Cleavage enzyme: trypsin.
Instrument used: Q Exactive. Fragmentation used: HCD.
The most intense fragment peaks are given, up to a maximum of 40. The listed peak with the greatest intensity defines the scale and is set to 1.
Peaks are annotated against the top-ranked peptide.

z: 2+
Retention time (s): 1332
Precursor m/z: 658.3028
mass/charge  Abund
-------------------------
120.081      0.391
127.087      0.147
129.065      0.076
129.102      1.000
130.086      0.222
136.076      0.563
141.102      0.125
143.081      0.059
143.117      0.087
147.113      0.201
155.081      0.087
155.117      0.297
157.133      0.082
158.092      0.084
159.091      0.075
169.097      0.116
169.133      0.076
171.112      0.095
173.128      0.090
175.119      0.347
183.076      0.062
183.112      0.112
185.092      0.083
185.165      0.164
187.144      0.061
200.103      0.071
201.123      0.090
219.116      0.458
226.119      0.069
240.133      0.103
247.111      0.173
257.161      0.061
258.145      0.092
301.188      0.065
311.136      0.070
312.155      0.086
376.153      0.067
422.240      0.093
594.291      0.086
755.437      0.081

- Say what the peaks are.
  147.113 -> y1+, 422.240 -> y3+, 594.291 -> y5+, 247.111 -> b2+, 376.153 -> b3+, 129.102 -> y1-H2O+, 130.086 -> y1-NH3+, 257.161 -> y2-H2O+, 258.145 -> y2-NH3+, 183.112 -> b2-CH4SO+, 312.155 -> b3-CH4SO+, 219.116 -> a2+, 120.081 -> immonium F

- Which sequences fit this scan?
  M[Oxidation]VEAQFGDFQK
Confidence: secure, 99%
Alternative assignments: -

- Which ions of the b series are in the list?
  b2 and b3.

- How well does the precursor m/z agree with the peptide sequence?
  Error in ppm: -0.3 (calculated m/z 658.3030).

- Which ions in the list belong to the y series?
  y1, y3 and y5.

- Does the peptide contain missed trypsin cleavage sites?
  Count: 0.